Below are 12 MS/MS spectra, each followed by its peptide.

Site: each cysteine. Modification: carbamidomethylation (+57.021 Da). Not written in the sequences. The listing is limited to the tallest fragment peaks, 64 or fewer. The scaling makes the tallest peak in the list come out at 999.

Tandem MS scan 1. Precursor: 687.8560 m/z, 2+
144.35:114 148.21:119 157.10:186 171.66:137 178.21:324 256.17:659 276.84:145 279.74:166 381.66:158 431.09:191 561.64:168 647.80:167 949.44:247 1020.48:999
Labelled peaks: b(2) at 157.10, b(3) at 256.17, y(8) at 949.44, y(9) at 1020.48
Sequence: GVVVAANKEEACK, very likely, 90%

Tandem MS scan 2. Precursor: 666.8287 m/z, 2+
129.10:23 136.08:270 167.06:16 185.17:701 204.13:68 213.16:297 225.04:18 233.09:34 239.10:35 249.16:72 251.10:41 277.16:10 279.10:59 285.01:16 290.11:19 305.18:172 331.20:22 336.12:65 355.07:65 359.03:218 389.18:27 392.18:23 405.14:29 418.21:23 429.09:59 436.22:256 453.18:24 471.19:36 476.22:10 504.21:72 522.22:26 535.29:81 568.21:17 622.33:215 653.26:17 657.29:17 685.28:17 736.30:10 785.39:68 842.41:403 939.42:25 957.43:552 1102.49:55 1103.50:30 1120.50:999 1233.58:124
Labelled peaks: y(1)-H2O at 129.10, immonium Y at 136.08, a(2) at 185.17, y(2) at 204.13, b(2) at 213.16, internal-MT at 233.09, internal-LY-CO at 249.16, internal-YS at 251.10, internal-LY at 277.16, internal-YD at 279.10, y(3) at 305.18, internal-YDG at 336.12, internal-VMTG at 389.18, internal-LYD at 392.18, y(4)-H2O at 418.21, y(4) at 436.22, y(5) at 535.29, y(6) at 622.33, y(7) at 785.39, y(8) at 842.41, y(9)-H2O at 939.42, y(9) at 957.43, y(10)-H2O at 1102.49, y(10) at 1120.50, y(11) at 1233.58
Sequence: VLYDGYSVMTGK, near certain, 99%

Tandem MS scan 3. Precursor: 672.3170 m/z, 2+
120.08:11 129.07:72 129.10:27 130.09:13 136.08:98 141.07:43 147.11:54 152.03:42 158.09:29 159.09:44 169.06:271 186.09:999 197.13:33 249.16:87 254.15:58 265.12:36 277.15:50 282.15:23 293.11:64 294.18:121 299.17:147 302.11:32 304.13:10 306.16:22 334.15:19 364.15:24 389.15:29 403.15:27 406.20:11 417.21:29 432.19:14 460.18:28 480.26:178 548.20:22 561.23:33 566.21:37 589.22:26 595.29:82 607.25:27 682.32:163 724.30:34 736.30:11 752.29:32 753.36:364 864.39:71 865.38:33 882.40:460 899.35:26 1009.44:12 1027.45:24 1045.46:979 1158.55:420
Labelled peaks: immonium F at 120.08, y(1)-H2O at 129.10, y(1)-NH3 at 130.09, immonium Y at 136.08, y(1) at 147.11, a(2) at 158.09, immonium W at 159.09, b(2)-NH3 at 169.06, b(2) at 186.09, internal-YE-CO at 265.12, y(2)-NH3 at 277.15, b(3)-NH3 at 282.15, internal-YE at 293.11, y(2) at 294.18, b(3) at 299.17, internal-DW at 302.11, internal-WF-CO at 306.16, internal-WF at 334.15, internal-YEA at 364.15, internal-SDW at 389.15, internal-EASD at 403.15, internal-IYE at 406.20, internal-ASDW at 460.18, y(3) at 480.26, y(4) at 595.29, y(5) at 682.32, y(6) at 753.36, y(7)-H2O at 864.39, y(7) at 882.40, y(8)-H2O at 1027.45, y(8) at 1045.46, y(9) at 1158.55
Sequence: GQIYEASDWFK, near certain, 99%

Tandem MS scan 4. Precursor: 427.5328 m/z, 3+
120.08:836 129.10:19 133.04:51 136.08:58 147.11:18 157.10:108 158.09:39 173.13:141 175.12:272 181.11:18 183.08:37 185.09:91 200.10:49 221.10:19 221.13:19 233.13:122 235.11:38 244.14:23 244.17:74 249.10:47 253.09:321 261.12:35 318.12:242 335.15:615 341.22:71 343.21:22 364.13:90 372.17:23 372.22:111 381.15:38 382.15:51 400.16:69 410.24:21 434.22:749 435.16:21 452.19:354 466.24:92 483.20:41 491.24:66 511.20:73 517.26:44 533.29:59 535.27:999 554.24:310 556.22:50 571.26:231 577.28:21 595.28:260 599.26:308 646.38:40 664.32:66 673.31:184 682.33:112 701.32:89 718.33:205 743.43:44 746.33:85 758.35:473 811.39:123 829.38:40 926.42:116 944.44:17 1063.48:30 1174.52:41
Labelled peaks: immonium F at 120.08, immonium C(cam) at 133.04, y(1)-NH3 at 158.09, y(1) at 175.12, b(2)-NH3 at 183.08, b(2) at 200.10, internal-HD at 253.09, y(2)-NH3 at 318.12, y(2) at 335.15, internal-QHD at 381.15, internal-HDF at 400.16, y(3) at 434.22, b(4)-NH3 at 435.16, b(4) at 452.19, y(4)-H2O at 517.26, y(4) at 535.27, a(5) at 571.26, b(5) at 599.26, y(5)-H2O at 664.32, y(5) at 682.33, a(6) at 718.33, b(6) at 746.33, y(6)-H2O at 811.39, y(7)-H2O at 926.42, y(7) at 944.44, y(8)-H2O at 1063.48
Sequence: AQHDFFTVCR, near certain, 99%

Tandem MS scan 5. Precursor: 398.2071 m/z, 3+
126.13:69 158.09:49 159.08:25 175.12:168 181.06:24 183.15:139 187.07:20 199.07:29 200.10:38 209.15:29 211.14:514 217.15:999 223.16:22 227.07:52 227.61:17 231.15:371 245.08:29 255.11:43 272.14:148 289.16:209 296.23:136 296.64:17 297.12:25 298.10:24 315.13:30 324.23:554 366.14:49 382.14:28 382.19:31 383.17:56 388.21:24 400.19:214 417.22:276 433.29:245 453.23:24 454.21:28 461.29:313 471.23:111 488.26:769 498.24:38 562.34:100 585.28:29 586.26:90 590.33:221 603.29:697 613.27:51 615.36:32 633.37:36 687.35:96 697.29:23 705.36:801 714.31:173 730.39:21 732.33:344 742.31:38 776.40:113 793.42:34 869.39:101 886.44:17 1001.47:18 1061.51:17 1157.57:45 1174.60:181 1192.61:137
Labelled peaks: y(1)-NH3 at 158.09, y(1) at 175.12, y(2)-NH3 at 272.14, y(2) at 289.16, y(3)-NH3 at 400.19, y(3) at 417.22, b(6) at 776.40, b(7)-H2O at 886.44, b(8)-NH3 at 1001.47, p at 1192.61
Sequence: QNKLEYQNR, very likely, 90%

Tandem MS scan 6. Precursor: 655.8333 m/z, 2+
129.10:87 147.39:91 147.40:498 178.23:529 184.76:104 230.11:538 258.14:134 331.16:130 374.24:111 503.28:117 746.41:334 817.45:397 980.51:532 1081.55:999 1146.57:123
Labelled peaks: y(1)-H2O at 129.10, b(2) at 230.11, y(2)-NH3 at 258.14, b(3) at 331.16, y(3) at 374.24, y(4) at 503.28, y(7) at 746.41, y(8) at 817.45, y(9) at 980.51, y(10) at 1081.55
Sequence: TQTYATAAEVQK, near certain, 99%

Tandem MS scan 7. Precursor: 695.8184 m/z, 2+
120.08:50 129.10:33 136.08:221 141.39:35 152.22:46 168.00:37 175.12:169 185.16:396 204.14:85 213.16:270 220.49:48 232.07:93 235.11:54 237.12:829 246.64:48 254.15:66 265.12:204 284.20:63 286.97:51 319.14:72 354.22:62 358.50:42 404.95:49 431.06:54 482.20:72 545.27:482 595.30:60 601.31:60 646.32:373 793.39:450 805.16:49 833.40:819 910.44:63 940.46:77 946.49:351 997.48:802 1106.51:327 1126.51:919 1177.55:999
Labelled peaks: immonium F at 120.08, immonium Y at 136.08, y(1) at 175.12, a(2) at 237.12, b(2) at 265.12, y(5) at 545.27, y(6) at 646.32, y(7) at 793.39, y(8) at 940.46, y(9) at 997.48, y(10) at 1126.51
Sequence: TYEGFFTPGSER, near certain, 99%

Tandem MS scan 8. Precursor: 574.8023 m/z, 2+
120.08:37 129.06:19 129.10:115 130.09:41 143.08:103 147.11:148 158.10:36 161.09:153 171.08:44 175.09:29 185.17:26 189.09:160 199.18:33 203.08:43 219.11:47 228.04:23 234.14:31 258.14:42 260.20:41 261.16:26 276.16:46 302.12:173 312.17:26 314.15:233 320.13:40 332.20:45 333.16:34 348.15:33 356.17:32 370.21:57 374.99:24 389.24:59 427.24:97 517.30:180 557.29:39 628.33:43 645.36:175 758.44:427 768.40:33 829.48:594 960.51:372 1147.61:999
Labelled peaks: y(1)-H2O at 129.10, y(1)-NH3 at 130.09, y(1) at 147.11, a(2) at 161.09, b(2)-H2O at 171.08, internal-MA-CO at 175.09, b(2) at 189.09, internal-MA at 203.08, y(2)-H2O at 258.14, y(2) at 276.16, b(3)-H2O at 302.12, b(3) at 320.13, internal-LQQ at 370.21, y(3) at 389.24, y(4) at 517.30, y(5)-NH3 at 628.33, y(5) at 645.36, y(6) at 758.44, y(7) at 829.48, y(8) at 960.51
Sequence: STMALQQLEK, near certain, 99%

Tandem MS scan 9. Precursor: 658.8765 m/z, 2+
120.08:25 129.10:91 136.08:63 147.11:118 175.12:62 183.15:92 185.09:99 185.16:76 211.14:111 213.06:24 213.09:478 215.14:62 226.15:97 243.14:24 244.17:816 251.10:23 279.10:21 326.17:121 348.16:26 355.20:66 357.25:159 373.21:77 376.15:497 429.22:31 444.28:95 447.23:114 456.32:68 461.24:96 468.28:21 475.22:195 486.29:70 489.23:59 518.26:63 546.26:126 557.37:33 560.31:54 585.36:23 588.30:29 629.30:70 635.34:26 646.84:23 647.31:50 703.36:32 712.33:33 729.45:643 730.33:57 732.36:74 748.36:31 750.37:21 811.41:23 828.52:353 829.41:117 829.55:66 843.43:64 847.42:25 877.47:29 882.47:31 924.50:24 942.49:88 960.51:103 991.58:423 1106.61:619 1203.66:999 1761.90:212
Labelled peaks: y(1)-H2O at 129.10, immonium Y at 136.08, y(1) at 147.11, a(2) at 183.15, internal-PD-CO at 185.09, b(2) at 211.14, internal-PD at 213.09, y(2)-H2O at 226.15, y(2) at 244.17, internal-DY-CO at 251.10, internal-DY at 279.10, b(3) at 326.17, y(3) at 357.25, internal-VATT at 373.21, internal-PDY at 376.15, y(4) at 456.32, a(4) at 461.24, internal-PDYV at 475.22, b(4) at 489.23, internal-PDYVA at 546.26, y(5) at 557.37, a(5) at 560.31, b(5) at 588.30, y(7) at 729.45, y(8) at 828.52, b(8)-H2O at 843.43, b(9)-H2O at 942.49, b(9) at 960.51, y(9) at 991.58, y(10) at 1106.61, y(11) at 1203.66
Sequence: IPDYVATTVLPK, near certain, 99%

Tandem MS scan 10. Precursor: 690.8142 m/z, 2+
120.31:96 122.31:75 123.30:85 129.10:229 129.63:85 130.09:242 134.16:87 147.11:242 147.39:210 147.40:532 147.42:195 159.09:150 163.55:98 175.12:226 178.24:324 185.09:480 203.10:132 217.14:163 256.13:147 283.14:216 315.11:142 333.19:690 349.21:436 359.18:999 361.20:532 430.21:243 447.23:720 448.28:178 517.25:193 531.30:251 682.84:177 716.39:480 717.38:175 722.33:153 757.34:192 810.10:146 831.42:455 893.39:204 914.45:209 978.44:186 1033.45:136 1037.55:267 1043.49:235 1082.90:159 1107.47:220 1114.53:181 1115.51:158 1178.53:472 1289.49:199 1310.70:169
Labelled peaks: immonium W at 159.09, y(1) at 175.12, b(2)-H2O at 185.09, b(2) at 203.10, b(3)-H2O at 256.13, y(2) at 361.20, y(4) at 531.30, y(6) at 716.39, y(7) at 831.42, y(8)-CH4SO at 914.45, y(8) at 978.44, y(9)-CH4SO at 1043.49, y(9) at 1107.47, y(10)-CH4SO at 1114.53, y(10) at 1178.53
Sequence: TTAEM[Oxidation]DGQGIWR, near certain, 99%

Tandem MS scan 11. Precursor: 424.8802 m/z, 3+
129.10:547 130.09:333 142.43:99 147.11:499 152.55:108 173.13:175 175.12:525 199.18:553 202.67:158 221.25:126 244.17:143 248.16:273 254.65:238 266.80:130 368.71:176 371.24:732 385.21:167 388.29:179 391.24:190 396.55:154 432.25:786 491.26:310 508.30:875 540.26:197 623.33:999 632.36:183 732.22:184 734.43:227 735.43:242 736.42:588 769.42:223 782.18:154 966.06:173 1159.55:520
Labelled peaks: y(1)-H2O at 129.10, y(1)-NH3 at 130.09, y(1) at 147.11, y(2) at 248.16, y(7)²⁺ at 385.21, y(4) at 432.25, y(6) at 632.36, y(7) at 769.42, y(10) at 1159.55
Sequence: INM[Oxidation]EHSLPSTK, near certain, 99%

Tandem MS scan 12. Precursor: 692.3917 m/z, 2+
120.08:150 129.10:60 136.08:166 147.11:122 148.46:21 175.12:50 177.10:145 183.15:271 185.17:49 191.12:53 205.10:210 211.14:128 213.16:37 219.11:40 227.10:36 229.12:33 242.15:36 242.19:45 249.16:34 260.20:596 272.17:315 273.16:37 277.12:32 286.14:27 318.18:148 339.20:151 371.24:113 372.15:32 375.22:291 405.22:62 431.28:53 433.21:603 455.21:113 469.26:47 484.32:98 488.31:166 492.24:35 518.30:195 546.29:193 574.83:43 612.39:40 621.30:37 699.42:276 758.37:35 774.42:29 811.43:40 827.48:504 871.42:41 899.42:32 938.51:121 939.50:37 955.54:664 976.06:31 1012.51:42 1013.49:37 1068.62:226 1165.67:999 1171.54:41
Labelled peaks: immonium F at 120.08, y(1) at 175.12, internal-PL-CO at 183.15, internal-IV-CO at 185.17, a(2) at 191.12, internal-PL at 211.14, internal-IV at 213.16, b(2) at 219.11, internal-LQ at 242.15, y(2) at 272.17, internal-PLQ at 339.20, y(3) at 371.24, y(8)-H2O²⁺ at 469.26, y(4) at 484.32, y(10)-NH3²⁺ at 574.83, y(5) at 612.39, y(6) at 699.42, y(7) at 827.48, y(8)-NH3 at 938.51, y(8) at 955.54, y(9) at 1068.62, y(10) at 1165.67
Sequence: FAPLQQSQIVPR, near certain, 99%

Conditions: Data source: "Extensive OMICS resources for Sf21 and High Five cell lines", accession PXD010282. Species in the dataset: Spodoptera frugiperda and Trichoplusia ni. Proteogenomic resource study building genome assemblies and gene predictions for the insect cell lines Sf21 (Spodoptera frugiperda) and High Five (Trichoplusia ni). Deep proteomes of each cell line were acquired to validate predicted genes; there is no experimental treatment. The enzyme used for digestion was trypsin. The peak lists were processed by MaxQuant, which moves fragments of known charge to their 1+ m/z.